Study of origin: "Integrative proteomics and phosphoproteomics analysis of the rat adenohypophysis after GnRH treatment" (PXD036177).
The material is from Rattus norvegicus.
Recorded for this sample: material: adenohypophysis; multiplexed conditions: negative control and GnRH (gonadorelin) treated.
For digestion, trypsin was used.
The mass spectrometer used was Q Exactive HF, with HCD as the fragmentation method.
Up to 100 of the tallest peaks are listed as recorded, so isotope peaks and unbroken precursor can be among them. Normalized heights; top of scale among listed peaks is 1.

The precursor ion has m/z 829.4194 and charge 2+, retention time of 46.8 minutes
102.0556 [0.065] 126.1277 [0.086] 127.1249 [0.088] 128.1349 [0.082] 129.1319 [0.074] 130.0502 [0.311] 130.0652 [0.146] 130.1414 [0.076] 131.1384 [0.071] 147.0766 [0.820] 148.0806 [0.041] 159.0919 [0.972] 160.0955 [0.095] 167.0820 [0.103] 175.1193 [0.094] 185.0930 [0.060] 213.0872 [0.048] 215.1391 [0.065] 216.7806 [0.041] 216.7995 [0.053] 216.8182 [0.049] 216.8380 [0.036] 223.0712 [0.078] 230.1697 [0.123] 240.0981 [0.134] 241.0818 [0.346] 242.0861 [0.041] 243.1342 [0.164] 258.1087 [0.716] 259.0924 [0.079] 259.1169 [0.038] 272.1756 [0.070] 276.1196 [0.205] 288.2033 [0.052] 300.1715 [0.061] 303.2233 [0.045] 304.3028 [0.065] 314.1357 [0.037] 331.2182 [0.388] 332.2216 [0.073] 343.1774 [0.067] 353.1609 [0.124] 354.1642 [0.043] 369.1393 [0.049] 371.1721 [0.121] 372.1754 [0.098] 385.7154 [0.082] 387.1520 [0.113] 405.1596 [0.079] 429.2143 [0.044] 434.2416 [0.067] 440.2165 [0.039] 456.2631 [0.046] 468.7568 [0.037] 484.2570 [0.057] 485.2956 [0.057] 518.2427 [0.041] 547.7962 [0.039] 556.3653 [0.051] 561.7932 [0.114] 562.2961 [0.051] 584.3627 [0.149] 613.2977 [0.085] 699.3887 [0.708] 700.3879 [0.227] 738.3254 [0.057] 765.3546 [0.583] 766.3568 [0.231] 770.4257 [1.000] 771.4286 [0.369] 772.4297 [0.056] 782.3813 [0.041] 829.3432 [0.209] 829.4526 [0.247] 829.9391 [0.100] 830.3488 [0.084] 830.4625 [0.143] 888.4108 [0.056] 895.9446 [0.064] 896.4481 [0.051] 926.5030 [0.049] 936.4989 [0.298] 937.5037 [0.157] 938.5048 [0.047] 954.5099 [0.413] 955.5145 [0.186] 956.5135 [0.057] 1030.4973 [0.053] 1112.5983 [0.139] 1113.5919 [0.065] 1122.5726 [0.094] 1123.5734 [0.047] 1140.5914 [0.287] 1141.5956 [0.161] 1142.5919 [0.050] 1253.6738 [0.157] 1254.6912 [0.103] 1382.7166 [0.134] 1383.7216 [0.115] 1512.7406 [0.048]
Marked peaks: 147.0766 -> y1 | 276.1196 -> y2 | 405.1596 -> y3 | 518.2427 -> y4 | 888.4108 -> y7 | 331.2182 -> b1 | 485.2956 -> b3 | 584.3627 -> b4 | 699.3887 -> b5 | 770.4257 -> b6 | 954.5099 -> b8 | 1140.5914 -> b9 | 1253.6738 -> b10 | 1382.7166 -> b11 | 258.1087 -> y2-H2O | 259.0924 -> y2-NH3 | 387.1520 -> y3-H2O | 936.4989 -> b8-H2O | 1122.5726 -> b9-H2O | 303.2233 -> a1 | 556.3653 -> a4 | 1112.5983 -> a9 | 167.0820 -> PS-H2O internal | 185.0930 -> PS internal | 215.1391 -> LE-CO internal | 243.1342 -> LE internal | 272.1756 -> WL-CO internal | 300.1715 -> WL internal | 353.1609 -> PSW-H2O internal | 354.1642 -> LEE-H2O internal | 371.1721 -> PSW internal | 372.1754 -> LEE internal | 429.2143 -> WLE internal | 440.2165 -> PGVDA internal | 484.2570 -> PSWL internal | 613.2977 -> PSWLE internal | 102.0556 -> imm. E | 159.0919 -> imm. W | 230.1697 -> intact tag | 126.1277 -> reporter ion | 127.1249 -> reporter ion | 128.1349 -> reporter ion | 129.1319 -> reporter ion | 130.1414 -> reporter ion | 131.1384 -> reporter ion | 148.0806 -> y1+i | 160.0955 -> imm. W+i | 332.2216 -> b1+i | 700.3879 -> b5+i | 771.4286 -> b6+i | 772.4297 -> b6+2i | 937.5037 -> b8-H2O+i | 938.5048 -> b8-H2O+2i | 955.5145 -> b8+i | 956.5135 -> b8+2i | 1113.5919 -> a9+i | 1123.5734 -> b9-H2O+i | 1141.5956 -> b9+i | 1142.5919 -> b9+2i | 1383.7216 -> b11+i
Assignment: (+229.16)-TPGVDAPSWLEEQ
Conf.: 99%
Mods: a TMT 6/10/11-plex tag on the N-terminus
Monoisotopic mass: 1656.8198 Da
Error: +2.7 ppm
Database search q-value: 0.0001
Measured neutral mass: 1656.824 Da
Order not shown by the fragments: P2-G3, P7-S8